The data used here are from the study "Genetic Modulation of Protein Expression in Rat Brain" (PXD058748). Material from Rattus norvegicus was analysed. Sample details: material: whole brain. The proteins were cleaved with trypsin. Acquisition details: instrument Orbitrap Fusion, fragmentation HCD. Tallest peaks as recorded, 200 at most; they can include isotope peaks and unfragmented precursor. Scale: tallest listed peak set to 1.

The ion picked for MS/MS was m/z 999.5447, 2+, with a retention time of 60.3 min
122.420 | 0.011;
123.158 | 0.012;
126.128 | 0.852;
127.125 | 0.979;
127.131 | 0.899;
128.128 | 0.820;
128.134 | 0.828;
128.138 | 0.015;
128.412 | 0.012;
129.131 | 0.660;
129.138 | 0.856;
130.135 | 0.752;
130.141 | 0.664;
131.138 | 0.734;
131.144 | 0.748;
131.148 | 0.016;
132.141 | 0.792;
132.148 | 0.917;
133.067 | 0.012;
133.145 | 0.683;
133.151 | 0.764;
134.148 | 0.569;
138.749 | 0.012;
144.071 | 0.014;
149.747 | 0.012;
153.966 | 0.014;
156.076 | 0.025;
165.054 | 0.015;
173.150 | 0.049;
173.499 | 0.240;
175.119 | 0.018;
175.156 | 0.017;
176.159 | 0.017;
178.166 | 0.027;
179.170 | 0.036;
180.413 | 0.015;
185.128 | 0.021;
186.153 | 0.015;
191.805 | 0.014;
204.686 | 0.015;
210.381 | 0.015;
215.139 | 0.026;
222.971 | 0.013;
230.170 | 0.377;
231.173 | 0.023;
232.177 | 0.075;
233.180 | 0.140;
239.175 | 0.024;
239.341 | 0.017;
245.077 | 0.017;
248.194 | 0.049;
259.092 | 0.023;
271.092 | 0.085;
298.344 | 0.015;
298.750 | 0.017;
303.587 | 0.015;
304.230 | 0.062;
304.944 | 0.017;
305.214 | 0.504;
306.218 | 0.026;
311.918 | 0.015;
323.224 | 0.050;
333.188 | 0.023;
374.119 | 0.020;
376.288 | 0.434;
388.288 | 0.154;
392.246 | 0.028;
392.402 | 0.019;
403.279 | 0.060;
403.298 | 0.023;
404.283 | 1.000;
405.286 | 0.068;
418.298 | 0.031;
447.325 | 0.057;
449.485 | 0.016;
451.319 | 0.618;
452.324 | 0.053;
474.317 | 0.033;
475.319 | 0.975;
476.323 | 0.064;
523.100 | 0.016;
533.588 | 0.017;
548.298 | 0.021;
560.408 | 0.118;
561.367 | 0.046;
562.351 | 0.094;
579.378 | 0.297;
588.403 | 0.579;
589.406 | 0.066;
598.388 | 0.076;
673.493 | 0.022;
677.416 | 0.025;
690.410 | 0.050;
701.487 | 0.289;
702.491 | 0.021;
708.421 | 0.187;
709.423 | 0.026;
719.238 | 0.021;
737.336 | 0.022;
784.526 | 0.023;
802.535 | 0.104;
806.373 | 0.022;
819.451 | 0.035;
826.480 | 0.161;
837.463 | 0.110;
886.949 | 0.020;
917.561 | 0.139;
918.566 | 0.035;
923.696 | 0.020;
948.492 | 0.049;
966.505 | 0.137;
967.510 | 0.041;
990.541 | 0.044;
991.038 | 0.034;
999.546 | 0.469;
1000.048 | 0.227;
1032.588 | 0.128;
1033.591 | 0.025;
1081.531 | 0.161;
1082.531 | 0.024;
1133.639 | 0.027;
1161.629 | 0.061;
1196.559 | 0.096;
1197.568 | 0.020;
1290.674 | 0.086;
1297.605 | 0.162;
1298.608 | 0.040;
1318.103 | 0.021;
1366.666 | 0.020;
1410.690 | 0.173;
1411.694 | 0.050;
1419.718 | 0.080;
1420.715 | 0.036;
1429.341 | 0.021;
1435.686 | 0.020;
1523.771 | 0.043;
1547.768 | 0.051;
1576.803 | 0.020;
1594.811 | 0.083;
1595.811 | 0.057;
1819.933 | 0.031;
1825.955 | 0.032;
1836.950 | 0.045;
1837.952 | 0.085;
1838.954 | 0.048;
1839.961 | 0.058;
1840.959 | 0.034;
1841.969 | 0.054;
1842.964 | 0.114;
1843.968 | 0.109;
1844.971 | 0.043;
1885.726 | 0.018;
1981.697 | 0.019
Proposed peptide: (+304.21)-VAILTDDEEEQK(+304.21)
P(correct): 99%
Modified residues: a TMTpro tag on the N-terminus and a TMTpro tag on K12
Chemical formula: C74[13C]14H146N16[15N]4O31
Calculated monoisotopic mass: 1997.0814 Da
Precursor mass error: -3.3 ppm
Matched intensity: 87%
Cleavages seen: 11 of 11
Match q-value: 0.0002
Peak annotations: 126.128 (reporter ion), 127.125 (reporter ion), 127.131 (reporter ion), 128.128 (reporter ion), 128.134 (reporter ion), 128.138 (reporter ion), 129.131 (reporter ion), 129.138 (reporter ion), 130.135 (reporter ion), 130.141 (reporter ion), 131.138 (reporter ion), 131.144 (reporter ion), 131.148 (reporter ion), 132.141 (reporter ion), 132.148 (reporter ion), 133.145 (reporter ion), 133.151 (reporter ion), 134.148 (reporter ion), 185.128 (internal-AI), 215.139 (internal-LT), 245.077 (internal-DE), 259.092 (internal-EE), 305.214 (intact tag), 306.218 (intact tag 13C), 374.119 (internal-DEE), 376.288 (a1+), 404.283 (b1+), 405.286 (b1+ 13C), 447.325 (a2+), 451.319 (y1+), 452.324 (y1+ 13C), 475.319 (b2+), 476.323 (b2+ 13C), 560.408 (a3+), 561.367 (y2-H2O+), 562.351 (y2-NH3+), 579.378 (y2+), 588.403 (b3+), 589.406 (b3+ 13C), 673.493 (a4+), 690.410 (y3-H2O+), 701.487 (b4+), 702.491 (b4+ 13C), 708.421 (y3+), 709.423 (y3+ 13C), 784.526 (b5-H2O+), 802.535 (b5+), 819.451 (y4-H2O+), 837.463 (y4+), 917.561 (b6+), 918.566 (b6+ 13C), 948.492 (y5-H2O+), 966.505 (y5+), 967.510 (y5+ 13C), 990.541 (precursor-H2O++), 991.038 (precursor-H2O++ 13C), 999.546 (precursor++), 1000.048 (precursor++ 13C), 1032.588 (b7+), 1033.591 (b7+ 13C), 1081.531 (y6+), 1082.531 (y6+ 13C), 1133.639 (a8+), 1161.629 (b8+), 1196.559 (y7+), 1197.568 (y7+ 13C), 1290.674 (b9+), 1297.605 (y8+), 1298.608 (y8+ 13C), 1410.690 (y9+), 1411.694 (y9+ 13C), 1419.718 (b10+), 1420.715 (b10+ 13C), 1523.771 (y10+), 1547.768 (b11+), 1576.803 (y11-H2O+), 1594.811 (y11+), 1595.811 (y11+ 13C)